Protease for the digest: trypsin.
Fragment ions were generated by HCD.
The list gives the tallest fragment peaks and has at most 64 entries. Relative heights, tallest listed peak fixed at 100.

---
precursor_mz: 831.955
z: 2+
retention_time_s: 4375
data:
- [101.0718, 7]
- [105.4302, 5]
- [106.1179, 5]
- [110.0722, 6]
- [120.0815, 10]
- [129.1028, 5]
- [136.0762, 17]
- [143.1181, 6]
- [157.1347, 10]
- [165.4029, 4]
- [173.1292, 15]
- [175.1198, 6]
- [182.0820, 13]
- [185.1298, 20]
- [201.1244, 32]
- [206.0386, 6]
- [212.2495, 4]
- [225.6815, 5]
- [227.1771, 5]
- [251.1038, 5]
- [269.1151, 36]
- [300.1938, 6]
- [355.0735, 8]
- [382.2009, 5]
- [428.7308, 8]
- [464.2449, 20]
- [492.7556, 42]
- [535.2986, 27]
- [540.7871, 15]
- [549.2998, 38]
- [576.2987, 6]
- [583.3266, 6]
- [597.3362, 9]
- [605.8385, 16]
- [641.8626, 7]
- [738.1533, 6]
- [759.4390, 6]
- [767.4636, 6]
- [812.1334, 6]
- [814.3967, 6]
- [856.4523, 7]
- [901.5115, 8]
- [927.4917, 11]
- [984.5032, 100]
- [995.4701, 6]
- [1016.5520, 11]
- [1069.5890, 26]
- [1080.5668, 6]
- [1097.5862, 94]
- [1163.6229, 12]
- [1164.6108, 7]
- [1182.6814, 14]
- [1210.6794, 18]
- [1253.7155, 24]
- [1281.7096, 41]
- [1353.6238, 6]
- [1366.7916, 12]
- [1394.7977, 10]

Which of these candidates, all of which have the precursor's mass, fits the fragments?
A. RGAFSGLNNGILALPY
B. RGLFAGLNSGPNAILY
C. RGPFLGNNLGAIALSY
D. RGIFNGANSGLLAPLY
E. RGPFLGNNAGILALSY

Select E (RGPFLGNNAGILALSY). Matched b and y ions per candidate: 2 for A, 1 for B, 11 for C, 1 for D and 15 for E.

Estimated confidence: high
Peak annotations: y1 (182.0820), y2 (269.1151), y3 (382.2009), b8 (856.4523), b8(2+) (428.7308), b9 (927.4917), b9(2+) (464.2449), b10 (984.5032), b10(2+) (492.7556), b11 (1097.5862), b11(2+) (549.2998), b12 (1210.6794), b12(2+) (605.8385), b13 (1281.7096), b14 (1394.7977), y2-H2O (251.1038), b11-NH3 (1080.5668), b11-NH3(2+) (540.7871), b12-NH3(2+) (597.3362), a11 (1069.5890), a12 (1182.6814), a13 (1253.7155), internal LA-CO (157.1347), internal LS-CO (173.1292), internal LA (185.1298), internal LS (201.1244), internal IL (227.1771), imm. F (120.0815), imm. Y (136.0762)